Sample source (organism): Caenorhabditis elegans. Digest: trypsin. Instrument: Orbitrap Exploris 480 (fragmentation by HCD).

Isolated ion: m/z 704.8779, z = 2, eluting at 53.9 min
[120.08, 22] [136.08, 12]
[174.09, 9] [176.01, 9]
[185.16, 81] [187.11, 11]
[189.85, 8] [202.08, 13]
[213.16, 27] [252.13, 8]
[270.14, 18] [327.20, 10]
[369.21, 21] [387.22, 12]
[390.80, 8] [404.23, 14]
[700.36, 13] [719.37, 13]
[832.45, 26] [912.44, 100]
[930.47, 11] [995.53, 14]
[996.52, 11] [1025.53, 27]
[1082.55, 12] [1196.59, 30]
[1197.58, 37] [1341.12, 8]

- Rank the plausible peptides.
  LVNSYLDSLWAK
Estimated confidence: firm, 99%
Alternatives: none close

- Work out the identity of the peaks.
  136.08  imm Y
174.09  int(NS-CO)
185.16  a2
202.08  int(NS)
213.16  b2
327.20  b3
404.23  y3
719.37  y6
832.45  y7
995.53  y8
1082.55  y9
1196.59  y10

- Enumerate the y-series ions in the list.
  y3, y6, y7, y8, y9 and y10.

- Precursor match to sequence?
  The mass error is +1.0 ppm, as the calculated m/z is 704.8772.

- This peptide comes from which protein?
  Peptidase M20 dimerisation domain-containing protein (CELE_Y71H2AM.11, Q9BL46), residues 355 to 366.